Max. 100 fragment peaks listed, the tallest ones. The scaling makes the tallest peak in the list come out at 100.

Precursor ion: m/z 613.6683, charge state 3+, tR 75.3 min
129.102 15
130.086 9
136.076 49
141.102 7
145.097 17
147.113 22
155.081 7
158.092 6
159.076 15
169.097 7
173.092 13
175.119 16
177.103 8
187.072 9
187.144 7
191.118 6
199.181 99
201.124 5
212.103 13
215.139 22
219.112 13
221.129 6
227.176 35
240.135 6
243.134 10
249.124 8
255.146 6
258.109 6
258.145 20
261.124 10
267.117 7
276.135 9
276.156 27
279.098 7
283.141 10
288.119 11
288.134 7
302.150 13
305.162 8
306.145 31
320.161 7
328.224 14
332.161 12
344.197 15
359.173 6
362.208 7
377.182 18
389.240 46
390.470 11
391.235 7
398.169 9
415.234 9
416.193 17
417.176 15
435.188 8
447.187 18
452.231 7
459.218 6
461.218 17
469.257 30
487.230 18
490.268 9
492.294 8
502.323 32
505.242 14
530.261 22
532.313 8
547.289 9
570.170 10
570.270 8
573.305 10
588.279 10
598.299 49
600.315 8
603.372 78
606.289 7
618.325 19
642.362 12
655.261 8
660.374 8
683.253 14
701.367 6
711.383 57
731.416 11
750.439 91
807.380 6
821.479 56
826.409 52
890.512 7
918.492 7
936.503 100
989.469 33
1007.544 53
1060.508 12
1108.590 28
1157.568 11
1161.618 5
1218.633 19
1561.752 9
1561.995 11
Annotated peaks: 147.11 = y1 +K | 276.16 = y2 +E | 389.24 = y3 +L | 502.32 = y4 +L | 603.37 = y5 +T | 750.44 = y6 +F | 821.48 = y7 +A | 936.50 = y8 +D | 1007.54 = y9 +A | 1108.59 = y10 +T | 227.18 = b2 +II | 328.22 = b3 +T | 532.31 = b5 +GF | 660.37 = b7 +AG | 731.42 = b8 +A | 129.10 = y1-H2O | 130.09 = y1-NH3 | 258.15 = y2-H2O | 918.49 = y8-H2O | 1161.62 = y11-H2O | 642.36 = b7-H2O | 199.18 = a2 | 145.10 = int AT-CO | 155.08 = int AT-H2O | 159.08 = int TG | 173.09 = int AT | 187.07 = int AD | 187.14 = int IT-CO | 191.12 = int FA-CO | 215.14 = int IT | 219.11 = int FA | 221.13 = int FT-CO | 243.13 = int LE | 249.12 = int FT | 258.11 = int ADA | 276.14 = int GFA | 288.12 = int TAD | 288.13 = int TGF-H2O | 302.15 = int AFT-H2O | 306.15 = int TGF | 320.16 = int AFT | 344.20 = int FTL-H2O | 362.21 = int FTL | 377.18 = int TGFA | 435.19 = int DAFT
First choice: IITGFAGATADAFTLLEK - 0.95
Precursor error: +0.3 ppm | Share of listed intensity explained: 58% | Bonds covered: 14 of 17 | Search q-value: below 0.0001 | Observed mass: 1837.983 Da | Residues the ladder does not order: G4-F5, A6-G7
Probable second peptide in the scan: YMDC[+57.0215]LPAYDLEFFR (3+, m/z 613.94): 175.12 = y1 | 469.26 = y3 | 570.17 = b4 | 598.30 = y4 | 683.25 = b5 | 711.38 = y5 | 826.41 = y6 | 989.47 = y7 | 1060.51 = y8 | 1157.57 = y9

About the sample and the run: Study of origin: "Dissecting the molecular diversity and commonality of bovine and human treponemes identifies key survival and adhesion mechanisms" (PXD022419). Proteins were cut into peptides with trypsin. Spectra were acquired on Q Exactive.